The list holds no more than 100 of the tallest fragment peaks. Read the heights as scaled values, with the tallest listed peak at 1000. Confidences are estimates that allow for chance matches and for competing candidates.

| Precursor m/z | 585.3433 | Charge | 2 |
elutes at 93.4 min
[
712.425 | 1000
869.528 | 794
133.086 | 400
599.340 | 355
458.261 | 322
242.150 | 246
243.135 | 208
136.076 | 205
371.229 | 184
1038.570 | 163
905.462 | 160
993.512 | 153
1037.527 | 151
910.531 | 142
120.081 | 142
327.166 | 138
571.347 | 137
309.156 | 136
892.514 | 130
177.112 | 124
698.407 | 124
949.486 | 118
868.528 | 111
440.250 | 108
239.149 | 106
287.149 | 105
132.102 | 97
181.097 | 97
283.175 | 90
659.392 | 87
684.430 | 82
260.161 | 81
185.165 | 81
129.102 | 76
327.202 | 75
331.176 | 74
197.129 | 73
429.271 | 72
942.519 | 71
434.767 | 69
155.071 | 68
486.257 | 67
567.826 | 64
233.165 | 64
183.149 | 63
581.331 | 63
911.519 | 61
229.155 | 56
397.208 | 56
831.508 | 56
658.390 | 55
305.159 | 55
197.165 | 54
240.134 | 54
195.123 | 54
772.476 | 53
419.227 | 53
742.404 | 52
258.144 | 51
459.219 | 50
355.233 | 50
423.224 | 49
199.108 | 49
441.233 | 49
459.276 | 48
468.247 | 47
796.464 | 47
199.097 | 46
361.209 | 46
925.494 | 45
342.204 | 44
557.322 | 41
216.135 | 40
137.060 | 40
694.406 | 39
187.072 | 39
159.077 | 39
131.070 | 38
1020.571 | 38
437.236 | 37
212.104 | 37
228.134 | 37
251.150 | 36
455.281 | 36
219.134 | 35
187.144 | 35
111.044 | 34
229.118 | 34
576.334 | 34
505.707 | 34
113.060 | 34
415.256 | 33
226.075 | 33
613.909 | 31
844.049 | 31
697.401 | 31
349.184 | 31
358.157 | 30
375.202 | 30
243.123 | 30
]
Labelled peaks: y1 +L 132.102, y2 +Q 260.161, y3 +T 361.209, y4 +P 458.261, y5 +L 571.347, y6 +I 684.430, b2 +KE 258.144, b3 +I 371.229, b4 +D 486.257, b5 +I 599.340, b6 +L 712.425, b8 +PT 910.531, y2-H2O 242.150, y2-NH3 243.135, y4-H2O 440.250, y4-NH3 441.233, b2-H2O 240.134, b4-H2O 468.247, b5-H2O 581.331, b8-H2O 892.514, b9-H2O 1020.571, p-H2O²⁺ 576.334, internal-PTQ-H2O 309.156, internal-PTQ 327.166, internal-IDI 342.204
Best candidate: KEIDILPTQL
Reliability: 99%
Also possible: none close
Mass error: +1.5 ppm
Intensity explained: 39%
Bonds covered: 8 of 9
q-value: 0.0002
Source protein: [Pyruvate dehydrogenase (acetyl-transferring)] kinase isozyme 4, mitochondrial (PDK4, Q16654)
Location: 70-79
Observed mass: 1168.672 Da

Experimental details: The sample was taken from Homo sapiens. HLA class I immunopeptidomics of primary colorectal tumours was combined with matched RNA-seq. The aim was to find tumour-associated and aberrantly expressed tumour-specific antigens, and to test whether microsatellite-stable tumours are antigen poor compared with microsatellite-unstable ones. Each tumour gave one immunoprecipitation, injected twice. Conditions of this sample: material: primary tumor tissue (colon); clinical group: colorectal adenocarcinoma; extract: HLA class I peptides (W6/32 immunoprecipitation). The peptides under study were measured in the absence of a protease digestion step. The data come from Orbitrap Ascend.